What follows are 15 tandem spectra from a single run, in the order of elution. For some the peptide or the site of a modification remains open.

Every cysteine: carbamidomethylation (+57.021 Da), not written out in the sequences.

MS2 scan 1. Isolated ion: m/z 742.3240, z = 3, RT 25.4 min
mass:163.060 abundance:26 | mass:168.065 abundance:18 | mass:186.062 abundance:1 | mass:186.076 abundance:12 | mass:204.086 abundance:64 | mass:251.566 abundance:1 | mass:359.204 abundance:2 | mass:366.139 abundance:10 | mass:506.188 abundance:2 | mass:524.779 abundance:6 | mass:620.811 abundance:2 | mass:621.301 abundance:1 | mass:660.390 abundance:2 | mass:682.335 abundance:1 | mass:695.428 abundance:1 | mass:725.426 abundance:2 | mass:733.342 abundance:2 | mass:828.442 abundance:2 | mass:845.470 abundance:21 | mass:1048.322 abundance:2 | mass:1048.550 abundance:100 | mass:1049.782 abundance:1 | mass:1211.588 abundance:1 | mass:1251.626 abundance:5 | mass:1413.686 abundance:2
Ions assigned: none
Sequence: unknown

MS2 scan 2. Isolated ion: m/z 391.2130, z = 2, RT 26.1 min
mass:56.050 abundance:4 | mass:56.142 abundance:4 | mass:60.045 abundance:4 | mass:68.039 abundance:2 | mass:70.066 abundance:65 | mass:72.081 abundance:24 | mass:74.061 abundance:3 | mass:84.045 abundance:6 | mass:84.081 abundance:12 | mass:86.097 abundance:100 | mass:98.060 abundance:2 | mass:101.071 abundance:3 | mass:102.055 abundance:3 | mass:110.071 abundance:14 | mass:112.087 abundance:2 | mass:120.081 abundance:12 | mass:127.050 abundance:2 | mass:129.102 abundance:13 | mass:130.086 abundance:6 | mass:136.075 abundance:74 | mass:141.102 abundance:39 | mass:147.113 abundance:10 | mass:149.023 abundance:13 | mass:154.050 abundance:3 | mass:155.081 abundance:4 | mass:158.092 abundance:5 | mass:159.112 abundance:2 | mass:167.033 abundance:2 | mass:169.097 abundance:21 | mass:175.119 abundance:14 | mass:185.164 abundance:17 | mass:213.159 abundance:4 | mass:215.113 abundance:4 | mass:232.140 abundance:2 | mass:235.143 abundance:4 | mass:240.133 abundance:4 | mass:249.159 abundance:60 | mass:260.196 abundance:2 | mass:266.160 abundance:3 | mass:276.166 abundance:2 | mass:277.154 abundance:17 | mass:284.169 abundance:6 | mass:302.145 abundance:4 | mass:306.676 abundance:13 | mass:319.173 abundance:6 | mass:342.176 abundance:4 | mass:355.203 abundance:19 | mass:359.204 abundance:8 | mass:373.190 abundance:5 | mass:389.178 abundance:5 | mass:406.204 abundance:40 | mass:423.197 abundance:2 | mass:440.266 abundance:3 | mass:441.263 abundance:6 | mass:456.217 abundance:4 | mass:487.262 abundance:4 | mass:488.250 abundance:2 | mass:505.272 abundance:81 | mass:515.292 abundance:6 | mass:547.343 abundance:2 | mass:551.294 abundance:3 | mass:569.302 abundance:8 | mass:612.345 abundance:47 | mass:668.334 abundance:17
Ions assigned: 175.119 y1; 232.140 y2; 319.173 y3; 406.204 y4; 505.272 y5; 668.334 y6; 277.154 b2; 158.092 y1-NH3; 215.113 y2-NH3; 302.145 y3-NH3; 389.178 y4-NH3; 487.262 y5-H2O; 488.250 y5-NH3; 249.159 a2; 60.045 S immonium; 72.081 V immonium; 86.097 L/I immonium; 112.087 R-NH3 immonium; 136.075 Y immonium
Sequence: LYVSSGR, almost certain, 98%
Mass error: -2.0 ppm; Species: Mus musculus

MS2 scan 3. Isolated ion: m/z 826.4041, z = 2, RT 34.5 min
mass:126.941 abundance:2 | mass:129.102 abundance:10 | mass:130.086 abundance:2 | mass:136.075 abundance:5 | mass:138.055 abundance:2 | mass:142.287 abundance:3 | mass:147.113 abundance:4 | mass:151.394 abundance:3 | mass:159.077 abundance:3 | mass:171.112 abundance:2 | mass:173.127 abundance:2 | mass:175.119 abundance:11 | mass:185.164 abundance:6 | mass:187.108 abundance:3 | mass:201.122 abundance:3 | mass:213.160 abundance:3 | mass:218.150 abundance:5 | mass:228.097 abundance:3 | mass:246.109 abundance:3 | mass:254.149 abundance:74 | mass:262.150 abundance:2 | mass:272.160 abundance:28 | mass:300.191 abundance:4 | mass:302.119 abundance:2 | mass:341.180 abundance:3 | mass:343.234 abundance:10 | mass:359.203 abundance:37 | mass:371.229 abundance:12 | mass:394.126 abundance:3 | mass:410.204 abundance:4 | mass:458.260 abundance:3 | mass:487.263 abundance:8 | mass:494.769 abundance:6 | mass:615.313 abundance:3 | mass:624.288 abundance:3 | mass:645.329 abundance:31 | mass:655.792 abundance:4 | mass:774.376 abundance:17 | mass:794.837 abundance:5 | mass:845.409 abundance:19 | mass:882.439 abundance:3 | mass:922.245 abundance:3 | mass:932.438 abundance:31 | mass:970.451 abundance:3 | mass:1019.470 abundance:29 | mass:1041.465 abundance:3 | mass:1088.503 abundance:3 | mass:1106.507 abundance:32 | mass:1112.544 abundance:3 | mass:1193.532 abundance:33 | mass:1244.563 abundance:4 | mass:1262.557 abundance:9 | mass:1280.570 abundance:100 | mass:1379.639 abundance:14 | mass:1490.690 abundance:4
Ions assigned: none
Sequence: no confident match

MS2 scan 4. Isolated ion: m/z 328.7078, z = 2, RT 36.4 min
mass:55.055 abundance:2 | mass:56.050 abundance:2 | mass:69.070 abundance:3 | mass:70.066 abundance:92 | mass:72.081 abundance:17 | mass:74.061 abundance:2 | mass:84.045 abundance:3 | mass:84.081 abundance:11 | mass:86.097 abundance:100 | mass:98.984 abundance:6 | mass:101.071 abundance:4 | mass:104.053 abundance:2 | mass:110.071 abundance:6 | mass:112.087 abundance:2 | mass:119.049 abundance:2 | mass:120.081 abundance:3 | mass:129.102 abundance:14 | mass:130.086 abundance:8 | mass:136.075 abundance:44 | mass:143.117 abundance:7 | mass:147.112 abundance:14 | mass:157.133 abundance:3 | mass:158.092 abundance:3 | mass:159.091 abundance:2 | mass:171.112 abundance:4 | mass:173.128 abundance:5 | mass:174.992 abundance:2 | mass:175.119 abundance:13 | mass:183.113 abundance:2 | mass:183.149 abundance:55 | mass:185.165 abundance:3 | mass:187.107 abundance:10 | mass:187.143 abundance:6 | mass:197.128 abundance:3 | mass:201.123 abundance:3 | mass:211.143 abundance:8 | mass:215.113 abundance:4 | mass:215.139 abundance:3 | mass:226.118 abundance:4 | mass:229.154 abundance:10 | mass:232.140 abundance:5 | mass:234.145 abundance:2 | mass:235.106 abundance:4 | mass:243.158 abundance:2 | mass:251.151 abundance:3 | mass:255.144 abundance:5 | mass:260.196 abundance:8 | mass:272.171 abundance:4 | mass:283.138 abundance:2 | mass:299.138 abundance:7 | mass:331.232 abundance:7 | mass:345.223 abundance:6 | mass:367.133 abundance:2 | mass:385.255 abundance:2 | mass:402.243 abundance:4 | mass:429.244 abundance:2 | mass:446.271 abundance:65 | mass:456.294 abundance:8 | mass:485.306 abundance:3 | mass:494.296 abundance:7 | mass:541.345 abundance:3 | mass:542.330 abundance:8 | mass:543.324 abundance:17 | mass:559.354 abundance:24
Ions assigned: none
Sequence: unidentified

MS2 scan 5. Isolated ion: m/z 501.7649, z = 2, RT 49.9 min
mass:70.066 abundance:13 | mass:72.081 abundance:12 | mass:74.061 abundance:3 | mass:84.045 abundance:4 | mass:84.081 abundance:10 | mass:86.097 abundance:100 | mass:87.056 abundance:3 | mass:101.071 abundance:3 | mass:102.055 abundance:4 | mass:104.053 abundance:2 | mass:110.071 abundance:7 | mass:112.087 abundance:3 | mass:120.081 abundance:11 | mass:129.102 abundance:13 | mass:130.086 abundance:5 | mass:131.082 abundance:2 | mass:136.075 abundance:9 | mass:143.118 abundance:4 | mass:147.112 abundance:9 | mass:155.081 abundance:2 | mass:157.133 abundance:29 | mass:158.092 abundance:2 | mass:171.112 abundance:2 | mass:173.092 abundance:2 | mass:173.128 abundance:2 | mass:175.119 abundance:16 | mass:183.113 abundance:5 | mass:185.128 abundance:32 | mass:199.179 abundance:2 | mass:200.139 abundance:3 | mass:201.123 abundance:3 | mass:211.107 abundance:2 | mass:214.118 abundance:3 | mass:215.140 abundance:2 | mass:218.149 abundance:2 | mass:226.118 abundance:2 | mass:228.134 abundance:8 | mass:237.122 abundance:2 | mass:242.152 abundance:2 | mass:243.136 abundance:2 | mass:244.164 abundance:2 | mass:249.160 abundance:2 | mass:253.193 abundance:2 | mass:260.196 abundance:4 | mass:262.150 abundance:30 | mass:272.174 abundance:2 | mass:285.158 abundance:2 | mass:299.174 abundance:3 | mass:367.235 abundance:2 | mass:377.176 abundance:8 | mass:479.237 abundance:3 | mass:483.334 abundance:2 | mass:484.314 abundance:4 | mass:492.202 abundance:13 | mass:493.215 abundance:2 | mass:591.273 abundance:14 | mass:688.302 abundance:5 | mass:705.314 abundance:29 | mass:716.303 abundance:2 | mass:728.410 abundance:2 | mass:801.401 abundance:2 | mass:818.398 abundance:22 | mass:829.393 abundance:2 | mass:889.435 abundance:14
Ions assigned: 175.119 y1; 705.314 y7; 818.398 y8; 889.435 y9; 185.128 b2; 158.092 y1-NH3; 157.133 a2; 84.045 E-H2O immonium; 86.097 L/I immonium; 102.055 E immonium; 112.087 R-NH3 immonium
Sequence: LALASEEGGR, about even, 45%; or INAAEIESR, less likely, 5%; or other, about even, 50%
The fragments do not clearly separate these candidates.

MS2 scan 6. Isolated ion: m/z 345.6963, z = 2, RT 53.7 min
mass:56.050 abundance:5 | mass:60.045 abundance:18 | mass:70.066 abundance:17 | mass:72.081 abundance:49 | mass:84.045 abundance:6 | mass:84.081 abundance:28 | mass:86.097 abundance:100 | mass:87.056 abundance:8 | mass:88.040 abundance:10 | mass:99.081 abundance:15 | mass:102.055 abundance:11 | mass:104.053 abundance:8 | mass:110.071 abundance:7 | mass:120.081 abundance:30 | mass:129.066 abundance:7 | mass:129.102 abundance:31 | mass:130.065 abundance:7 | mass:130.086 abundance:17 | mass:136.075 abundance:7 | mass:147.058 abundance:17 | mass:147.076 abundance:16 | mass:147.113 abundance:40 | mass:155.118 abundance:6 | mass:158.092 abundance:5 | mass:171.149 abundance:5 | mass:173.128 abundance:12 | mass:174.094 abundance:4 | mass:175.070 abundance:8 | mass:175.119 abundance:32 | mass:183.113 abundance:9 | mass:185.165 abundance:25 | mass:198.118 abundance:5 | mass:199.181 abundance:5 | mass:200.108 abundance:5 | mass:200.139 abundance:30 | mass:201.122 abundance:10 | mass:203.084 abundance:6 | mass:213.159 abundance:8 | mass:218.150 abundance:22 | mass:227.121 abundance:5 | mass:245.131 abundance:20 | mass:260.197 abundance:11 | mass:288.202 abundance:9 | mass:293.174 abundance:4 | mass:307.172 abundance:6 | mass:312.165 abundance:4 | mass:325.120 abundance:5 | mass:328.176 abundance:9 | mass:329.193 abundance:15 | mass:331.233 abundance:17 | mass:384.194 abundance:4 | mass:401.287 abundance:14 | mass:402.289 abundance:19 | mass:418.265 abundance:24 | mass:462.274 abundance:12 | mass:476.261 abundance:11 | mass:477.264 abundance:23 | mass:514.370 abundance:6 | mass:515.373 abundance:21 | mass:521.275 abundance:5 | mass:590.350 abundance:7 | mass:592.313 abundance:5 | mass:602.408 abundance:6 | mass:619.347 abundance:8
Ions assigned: 147.113 y1; 218.150 y2; 331.233 y3; 418.265 y4; 175.070 b2; 129.102 y1-H2O; 130.086 y1-NH3; 200.139 y2-H2O; 201.122 y2-NH3; 60.045 a1; 147.076 a2; 70.066 P immonium; 84.081 K-NH3 immonium; 86.097 L/I immonium
Sequence: SSPSLAK via the M+1 peak, more likely than not, 80%; or other, less likely, 20%

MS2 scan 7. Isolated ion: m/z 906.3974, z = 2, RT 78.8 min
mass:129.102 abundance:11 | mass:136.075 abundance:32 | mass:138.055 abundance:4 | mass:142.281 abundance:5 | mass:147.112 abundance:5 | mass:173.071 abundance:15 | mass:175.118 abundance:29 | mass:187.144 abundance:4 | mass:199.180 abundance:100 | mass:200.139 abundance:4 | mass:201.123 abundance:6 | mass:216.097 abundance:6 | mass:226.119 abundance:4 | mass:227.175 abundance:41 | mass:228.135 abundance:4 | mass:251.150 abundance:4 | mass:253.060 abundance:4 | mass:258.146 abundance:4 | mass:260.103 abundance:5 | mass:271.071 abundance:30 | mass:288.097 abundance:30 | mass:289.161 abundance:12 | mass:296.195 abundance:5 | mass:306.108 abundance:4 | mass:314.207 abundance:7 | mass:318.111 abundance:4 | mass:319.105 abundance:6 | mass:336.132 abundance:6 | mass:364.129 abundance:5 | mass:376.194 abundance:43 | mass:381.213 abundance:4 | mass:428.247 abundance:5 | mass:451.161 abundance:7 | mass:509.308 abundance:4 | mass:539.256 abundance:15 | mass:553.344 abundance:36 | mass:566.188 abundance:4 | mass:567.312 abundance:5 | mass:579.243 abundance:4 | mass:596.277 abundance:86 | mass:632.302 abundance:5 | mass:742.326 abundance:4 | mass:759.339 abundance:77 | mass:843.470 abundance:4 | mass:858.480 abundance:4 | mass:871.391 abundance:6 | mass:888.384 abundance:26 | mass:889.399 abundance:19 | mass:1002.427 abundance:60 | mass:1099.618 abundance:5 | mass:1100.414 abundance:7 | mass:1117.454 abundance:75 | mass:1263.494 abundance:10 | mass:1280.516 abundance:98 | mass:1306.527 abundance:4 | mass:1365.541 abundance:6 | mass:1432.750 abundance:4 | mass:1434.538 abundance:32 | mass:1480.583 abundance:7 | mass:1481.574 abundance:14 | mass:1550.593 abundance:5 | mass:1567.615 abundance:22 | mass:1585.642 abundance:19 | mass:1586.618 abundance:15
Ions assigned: none
Sequence: unknown

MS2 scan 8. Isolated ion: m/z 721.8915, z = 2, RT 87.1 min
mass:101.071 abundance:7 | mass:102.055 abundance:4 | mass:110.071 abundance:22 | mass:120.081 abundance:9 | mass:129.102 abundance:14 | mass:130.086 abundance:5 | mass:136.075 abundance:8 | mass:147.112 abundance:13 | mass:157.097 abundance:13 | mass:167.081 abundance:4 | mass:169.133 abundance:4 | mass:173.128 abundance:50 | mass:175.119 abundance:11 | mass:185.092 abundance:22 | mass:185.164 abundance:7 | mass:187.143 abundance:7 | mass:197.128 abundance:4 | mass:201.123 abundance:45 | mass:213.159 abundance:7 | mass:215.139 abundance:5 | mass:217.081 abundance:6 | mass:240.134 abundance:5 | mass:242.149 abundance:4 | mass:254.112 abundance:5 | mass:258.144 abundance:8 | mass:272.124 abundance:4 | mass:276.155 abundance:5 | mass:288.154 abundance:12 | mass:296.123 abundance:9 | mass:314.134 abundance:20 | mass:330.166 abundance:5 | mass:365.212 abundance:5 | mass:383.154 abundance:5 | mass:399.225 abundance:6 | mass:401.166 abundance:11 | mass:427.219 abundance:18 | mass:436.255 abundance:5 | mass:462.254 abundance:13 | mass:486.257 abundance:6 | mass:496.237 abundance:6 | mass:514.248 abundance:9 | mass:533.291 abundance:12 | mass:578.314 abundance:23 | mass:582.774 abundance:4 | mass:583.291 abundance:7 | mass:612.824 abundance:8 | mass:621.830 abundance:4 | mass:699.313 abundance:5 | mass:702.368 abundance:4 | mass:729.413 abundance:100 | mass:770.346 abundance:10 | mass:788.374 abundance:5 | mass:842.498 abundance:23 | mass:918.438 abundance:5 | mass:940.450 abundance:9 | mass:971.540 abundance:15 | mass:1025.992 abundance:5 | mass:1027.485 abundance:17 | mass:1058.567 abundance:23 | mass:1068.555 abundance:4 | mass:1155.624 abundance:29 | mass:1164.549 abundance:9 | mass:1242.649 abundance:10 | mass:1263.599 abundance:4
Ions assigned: none
Sequence: no reliable match

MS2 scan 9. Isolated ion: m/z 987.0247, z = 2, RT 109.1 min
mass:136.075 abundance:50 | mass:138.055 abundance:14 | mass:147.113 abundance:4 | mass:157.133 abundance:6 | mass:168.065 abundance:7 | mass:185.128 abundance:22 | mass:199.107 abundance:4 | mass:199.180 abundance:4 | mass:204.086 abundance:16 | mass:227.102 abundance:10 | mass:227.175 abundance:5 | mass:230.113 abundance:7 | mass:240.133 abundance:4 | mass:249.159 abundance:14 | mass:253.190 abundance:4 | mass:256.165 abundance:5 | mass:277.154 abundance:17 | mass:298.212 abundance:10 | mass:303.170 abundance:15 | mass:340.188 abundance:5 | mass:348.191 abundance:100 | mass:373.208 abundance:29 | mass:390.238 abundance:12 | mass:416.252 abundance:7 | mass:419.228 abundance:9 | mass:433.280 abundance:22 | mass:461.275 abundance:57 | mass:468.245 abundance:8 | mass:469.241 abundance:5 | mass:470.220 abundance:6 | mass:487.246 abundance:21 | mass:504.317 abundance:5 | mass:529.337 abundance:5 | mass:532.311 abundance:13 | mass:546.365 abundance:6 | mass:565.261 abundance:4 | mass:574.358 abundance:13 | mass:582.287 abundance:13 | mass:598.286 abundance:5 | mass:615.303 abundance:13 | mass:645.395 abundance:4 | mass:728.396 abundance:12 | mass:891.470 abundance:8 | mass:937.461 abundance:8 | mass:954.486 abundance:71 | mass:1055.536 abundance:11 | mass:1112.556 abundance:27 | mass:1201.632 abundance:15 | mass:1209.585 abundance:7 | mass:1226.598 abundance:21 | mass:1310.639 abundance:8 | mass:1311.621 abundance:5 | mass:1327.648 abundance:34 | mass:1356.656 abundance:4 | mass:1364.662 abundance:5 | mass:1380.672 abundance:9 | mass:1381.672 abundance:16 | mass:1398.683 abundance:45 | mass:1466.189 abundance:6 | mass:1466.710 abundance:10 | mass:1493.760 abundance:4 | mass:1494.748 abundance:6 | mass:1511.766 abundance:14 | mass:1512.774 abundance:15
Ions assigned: none
Sequence: not identified

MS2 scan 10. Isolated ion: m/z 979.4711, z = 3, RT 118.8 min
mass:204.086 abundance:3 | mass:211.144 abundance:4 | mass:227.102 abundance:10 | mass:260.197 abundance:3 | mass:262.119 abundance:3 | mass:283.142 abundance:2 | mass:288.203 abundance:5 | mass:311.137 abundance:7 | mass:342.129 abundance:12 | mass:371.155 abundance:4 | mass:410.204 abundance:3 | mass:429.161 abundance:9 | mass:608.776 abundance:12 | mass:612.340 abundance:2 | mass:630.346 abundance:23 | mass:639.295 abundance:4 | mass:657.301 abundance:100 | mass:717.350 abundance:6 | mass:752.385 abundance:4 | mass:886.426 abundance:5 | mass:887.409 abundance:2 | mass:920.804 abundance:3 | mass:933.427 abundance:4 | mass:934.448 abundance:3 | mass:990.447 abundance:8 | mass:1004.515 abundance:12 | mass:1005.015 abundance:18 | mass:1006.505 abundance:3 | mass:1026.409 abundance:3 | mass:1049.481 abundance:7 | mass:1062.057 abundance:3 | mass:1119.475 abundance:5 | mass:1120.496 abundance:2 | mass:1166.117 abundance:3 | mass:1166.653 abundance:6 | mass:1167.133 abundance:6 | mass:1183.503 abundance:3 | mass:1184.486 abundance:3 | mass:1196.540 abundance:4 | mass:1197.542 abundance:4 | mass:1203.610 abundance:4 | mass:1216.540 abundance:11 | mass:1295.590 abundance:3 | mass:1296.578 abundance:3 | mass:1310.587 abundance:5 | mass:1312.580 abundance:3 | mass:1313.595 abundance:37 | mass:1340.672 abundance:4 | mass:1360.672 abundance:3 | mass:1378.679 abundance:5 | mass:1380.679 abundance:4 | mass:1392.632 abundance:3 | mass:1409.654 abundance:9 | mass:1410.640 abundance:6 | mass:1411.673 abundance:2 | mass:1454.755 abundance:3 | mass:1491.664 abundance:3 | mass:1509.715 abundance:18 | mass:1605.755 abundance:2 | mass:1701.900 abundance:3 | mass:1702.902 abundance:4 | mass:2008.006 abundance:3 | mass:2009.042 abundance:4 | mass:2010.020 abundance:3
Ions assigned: none
Sequence: not identified

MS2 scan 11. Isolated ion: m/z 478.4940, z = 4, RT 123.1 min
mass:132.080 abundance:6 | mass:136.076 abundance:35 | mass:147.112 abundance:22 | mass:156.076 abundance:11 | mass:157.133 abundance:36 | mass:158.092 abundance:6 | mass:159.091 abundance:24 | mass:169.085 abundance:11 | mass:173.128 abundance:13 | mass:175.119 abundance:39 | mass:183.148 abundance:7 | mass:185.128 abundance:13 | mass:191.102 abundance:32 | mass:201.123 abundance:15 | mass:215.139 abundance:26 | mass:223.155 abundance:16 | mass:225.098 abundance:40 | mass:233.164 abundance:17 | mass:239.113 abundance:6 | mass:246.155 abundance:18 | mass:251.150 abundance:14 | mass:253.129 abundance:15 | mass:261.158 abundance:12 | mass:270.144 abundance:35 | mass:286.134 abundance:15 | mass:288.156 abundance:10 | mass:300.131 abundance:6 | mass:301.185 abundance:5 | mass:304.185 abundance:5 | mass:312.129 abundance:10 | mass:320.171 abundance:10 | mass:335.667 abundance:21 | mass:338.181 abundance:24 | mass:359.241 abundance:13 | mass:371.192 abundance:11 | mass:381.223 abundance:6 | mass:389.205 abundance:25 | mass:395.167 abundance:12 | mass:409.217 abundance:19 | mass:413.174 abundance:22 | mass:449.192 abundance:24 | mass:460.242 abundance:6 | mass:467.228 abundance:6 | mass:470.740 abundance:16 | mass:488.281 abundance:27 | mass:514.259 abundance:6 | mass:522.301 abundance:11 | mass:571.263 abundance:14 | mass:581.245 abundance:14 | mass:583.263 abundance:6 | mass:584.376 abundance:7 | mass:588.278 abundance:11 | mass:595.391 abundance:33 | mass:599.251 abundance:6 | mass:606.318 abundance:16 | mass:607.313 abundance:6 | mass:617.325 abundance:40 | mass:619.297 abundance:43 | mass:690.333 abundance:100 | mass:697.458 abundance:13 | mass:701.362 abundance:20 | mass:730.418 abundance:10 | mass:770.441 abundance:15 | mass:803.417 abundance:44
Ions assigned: none
Sequence: unknown
Seems to contain ions of: KEWSGLLEELAR (3+), giving 175.119 y1; 246.155 y2; 359.241 y3; 488.281 y4; 588.278 b5; 617.325 y5; 701.362 b6

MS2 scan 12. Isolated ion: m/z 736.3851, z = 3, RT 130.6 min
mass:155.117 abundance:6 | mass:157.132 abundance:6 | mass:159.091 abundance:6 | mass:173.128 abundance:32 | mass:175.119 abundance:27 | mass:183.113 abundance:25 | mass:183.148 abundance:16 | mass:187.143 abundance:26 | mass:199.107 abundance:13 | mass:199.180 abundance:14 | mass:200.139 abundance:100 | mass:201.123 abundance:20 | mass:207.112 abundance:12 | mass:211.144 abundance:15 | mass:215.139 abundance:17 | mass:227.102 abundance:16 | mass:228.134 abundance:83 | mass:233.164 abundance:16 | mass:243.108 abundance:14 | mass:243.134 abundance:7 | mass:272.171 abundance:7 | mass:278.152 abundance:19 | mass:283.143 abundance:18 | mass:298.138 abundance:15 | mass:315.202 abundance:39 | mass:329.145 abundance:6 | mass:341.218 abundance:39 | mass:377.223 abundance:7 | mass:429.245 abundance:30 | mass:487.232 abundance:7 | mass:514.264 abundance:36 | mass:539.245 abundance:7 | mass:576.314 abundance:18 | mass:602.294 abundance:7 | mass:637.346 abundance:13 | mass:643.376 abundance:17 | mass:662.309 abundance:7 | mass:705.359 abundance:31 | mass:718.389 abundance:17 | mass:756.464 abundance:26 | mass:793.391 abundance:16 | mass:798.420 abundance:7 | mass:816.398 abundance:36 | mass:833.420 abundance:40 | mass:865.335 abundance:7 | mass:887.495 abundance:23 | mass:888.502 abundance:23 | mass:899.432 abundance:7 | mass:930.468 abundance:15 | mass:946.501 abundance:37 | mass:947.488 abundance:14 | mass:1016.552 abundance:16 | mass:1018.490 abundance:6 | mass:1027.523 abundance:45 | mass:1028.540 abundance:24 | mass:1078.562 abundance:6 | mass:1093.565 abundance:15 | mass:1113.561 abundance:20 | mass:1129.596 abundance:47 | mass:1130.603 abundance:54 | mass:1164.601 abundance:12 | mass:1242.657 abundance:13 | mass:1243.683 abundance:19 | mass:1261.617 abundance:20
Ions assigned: none
Sequence: no peptide assigned
Seems to contain ions of: NLINQMLTINPAK (2+), giving 228.134 b2; 315.202 y3; 341.218 b3; 429.245 y4; 643.376 y6; 756.464 y7

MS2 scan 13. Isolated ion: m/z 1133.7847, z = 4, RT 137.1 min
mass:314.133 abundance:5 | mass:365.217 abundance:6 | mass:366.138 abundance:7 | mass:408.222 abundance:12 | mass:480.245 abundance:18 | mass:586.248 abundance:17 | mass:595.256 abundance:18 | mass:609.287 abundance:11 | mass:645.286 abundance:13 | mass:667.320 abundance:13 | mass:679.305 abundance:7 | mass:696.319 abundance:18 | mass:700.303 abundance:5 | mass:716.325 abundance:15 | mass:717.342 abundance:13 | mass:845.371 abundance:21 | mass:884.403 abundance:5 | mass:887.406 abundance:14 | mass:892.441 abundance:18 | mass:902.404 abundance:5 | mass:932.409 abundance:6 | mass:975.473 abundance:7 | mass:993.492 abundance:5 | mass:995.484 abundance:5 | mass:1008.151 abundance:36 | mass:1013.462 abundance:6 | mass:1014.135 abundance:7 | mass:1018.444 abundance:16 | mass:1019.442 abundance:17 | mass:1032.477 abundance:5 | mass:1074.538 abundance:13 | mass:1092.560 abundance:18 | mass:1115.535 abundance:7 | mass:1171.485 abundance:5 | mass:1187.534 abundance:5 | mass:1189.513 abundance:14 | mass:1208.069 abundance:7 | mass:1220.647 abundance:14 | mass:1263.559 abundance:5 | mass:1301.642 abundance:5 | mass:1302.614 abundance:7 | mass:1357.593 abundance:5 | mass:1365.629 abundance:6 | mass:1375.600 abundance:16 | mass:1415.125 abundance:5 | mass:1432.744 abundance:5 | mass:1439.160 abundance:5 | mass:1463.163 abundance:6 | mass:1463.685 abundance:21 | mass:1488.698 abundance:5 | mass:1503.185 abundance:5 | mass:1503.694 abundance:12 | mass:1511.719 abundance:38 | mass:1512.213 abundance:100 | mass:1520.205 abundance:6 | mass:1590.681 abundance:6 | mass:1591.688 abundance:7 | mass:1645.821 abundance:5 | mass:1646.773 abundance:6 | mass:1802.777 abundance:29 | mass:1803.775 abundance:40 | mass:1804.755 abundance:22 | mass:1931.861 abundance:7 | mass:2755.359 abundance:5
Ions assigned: none
Sequence: unassigned

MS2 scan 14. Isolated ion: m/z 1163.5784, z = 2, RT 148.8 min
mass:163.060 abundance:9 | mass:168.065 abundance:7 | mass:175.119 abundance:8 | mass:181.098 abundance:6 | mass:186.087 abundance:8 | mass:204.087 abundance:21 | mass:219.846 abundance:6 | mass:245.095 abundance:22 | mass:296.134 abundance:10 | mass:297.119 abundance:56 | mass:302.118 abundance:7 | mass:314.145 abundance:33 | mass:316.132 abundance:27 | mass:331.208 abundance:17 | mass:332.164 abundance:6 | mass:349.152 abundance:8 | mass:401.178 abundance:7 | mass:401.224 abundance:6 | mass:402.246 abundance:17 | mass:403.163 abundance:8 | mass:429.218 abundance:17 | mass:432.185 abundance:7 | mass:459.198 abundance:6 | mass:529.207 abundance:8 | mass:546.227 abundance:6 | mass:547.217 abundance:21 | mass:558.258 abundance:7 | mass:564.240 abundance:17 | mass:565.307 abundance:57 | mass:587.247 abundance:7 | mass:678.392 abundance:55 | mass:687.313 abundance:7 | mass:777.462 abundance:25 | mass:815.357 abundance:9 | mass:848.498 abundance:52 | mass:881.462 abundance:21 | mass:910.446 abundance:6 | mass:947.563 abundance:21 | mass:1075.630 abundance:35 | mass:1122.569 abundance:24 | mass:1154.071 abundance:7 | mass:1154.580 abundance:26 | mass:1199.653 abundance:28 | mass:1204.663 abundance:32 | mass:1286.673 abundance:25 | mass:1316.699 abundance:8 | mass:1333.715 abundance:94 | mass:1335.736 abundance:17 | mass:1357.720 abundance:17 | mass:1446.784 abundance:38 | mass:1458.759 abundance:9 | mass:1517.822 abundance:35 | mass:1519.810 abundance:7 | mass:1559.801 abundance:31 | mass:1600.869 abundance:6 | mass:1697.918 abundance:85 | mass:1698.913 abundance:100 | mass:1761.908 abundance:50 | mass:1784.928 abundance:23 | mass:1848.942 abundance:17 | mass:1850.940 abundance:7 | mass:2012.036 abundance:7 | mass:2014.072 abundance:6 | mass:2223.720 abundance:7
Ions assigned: none
Sequence: unassigned

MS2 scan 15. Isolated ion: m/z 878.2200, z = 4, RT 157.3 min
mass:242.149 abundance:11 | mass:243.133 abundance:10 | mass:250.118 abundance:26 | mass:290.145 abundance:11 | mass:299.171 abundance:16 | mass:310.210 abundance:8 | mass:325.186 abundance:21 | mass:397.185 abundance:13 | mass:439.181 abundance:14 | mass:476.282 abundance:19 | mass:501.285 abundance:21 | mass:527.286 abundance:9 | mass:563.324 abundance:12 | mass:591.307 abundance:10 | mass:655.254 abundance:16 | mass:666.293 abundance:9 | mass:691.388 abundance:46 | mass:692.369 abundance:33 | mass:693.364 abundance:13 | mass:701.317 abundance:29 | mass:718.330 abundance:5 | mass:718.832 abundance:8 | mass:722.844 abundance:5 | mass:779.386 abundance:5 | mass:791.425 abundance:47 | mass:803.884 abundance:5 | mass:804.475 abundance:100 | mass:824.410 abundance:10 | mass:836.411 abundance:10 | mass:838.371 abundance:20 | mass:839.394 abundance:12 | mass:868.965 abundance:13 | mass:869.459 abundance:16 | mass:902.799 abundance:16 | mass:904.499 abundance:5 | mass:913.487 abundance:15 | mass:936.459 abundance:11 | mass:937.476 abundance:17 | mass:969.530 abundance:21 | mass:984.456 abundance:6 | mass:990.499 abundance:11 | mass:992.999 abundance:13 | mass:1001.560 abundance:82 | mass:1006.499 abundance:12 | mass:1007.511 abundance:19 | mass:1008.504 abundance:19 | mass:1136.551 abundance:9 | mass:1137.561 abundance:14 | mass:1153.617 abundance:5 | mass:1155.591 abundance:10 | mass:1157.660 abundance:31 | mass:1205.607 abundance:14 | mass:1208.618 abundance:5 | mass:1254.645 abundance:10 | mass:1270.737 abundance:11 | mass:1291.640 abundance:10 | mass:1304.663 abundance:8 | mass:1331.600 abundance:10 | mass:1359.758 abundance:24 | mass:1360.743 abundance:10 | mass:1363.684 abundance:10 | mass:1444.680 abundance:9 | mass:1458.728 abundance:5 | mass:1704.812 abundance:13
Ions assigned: none
Sequence: none found
Seems to contain ions of: LIQHAQIPPEDSEIITNMAHLGVPIVTDSTLR (4+), giving 476.282 y4; 591.307 y5; 691.388 b6; 791.425 y7; 804.475 b7; 1001.560 y9; 1157.660 y11; 1270.737 y12; 1458.728 b13

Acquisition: The sample material stems from Mus musculus. The study asks how loss of the adaptor protein GRB2 in microglia affects brain development and cerebrospinal fluid homeostasis. Whole brains from control (Grb2 fl/fl) mice and hydrocephalic mice with microglia-specific Grb2 deletion (Cx3cr1-Cre Grb2 fl/fl) were compared by label-free proteomics. The sample: material: whole brain; genotype: wild type (Grb2 fl/fl control). Digestion enzyme: trypsin. The fragmentation method was HCD, and the measurements were made on Q Exactive Plus.